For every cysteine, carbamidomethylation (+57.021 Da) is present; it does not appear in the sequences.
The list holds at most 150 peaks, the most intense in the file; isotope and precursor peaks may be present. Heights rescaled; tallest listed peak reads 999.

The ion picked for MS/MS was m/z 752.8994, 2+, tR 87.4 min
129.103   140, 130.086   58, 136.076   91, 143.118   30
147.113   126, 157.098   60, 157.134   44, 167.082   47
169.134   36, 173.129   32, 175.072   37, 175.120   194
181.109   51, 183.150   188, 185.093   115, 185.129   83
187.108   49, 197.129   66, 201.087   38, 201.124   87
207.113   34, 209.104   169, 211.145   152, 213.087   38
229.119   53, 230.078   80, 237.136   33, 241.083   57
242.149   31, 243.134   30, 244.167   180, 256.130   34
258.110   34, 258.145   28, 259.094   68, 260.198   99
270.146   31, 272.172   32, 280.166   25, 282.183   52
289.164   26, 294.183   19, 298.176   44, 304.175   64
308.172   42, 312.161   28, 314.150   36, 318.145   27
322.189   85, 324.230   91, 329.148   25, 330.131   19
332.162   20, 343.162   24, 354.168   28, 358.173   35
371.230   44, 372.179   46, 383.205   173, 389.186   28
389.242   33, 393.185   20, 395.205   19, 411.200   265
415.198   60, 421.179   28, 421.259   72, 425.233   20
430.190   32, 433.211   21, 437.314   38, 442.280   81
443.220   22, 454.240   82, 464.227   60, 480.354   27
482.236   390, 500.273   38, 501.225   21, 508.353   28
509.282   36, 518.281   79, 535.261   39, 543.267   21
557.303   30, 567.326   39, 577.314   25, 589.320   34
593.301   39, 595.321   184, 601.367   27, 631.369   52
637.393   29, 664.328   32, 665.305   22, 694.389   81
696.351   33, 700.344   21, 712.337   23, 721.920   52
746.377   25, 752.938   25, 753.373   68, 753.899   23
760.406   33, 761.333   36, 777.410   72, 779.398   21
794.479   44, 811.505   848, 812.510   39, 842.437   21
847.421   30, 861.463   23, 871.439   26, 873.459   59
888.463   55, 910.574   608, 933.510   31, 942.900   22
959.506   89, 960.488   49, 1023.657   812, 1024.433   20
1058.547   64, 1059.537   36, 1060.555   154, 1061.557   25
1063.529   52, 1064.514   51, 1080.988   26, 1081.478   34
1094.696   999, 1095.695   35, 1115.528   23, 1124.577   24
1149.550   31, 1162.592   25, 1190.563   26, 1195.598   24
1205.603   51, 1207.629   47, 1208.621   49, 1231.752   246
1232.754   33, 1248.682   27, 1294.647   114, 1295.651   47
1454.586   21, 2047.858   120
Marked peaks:
- y1, 147.113
- y2, 260.198
- y3, 389.242
- y4, 518.281
- y5, 631.369
- y6, 760.406
- y7, 888.463
- y8, 959.506
- y9, 1060.555
- y10, 1207.629
- y11, 1294.647
- y12^2, 696.351
- b2, 211.145
- b3, 298.176
- y1-H2O, 129.103
- y1-NH3, 130.086
- y3-H2O, 371.230
- y4-H2O, 500.273
- y7-NH3, 871.439
- y10-H2O^2, 595.321
- b3-H2O, 280.166
- a2, 183.150
- y9 isotope, 1061.557
- y11 isotope, 1295.651
Candidate: LPSFTAQEIEELK
Estimated confidence: 90%
Lower-ranked matches: none
Modifications: none
Molecular formula: C68H109N15O23
Monoisotopic mass: 1503.7821 Da
Intensity explained: 16%
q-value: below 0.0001
Protein: Beta-glucosidase (g.32645, A0A1B6FBZ3)
Order not shown by the fragments: none
Another precursor seems to contribute: SSVHAIVPLLLAER (2+), giving b2 175.072, y1 175.120, b4 411.200, b5 482.236, y5 601.367, b7 694.389, y7 811.505, y8 910.574, y9 1023.657, y10 1094.696, y11 1231.752

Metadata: The peptides result from digestion with trypsin. The mass spectrometer was Orbitrap Fusion Lumos.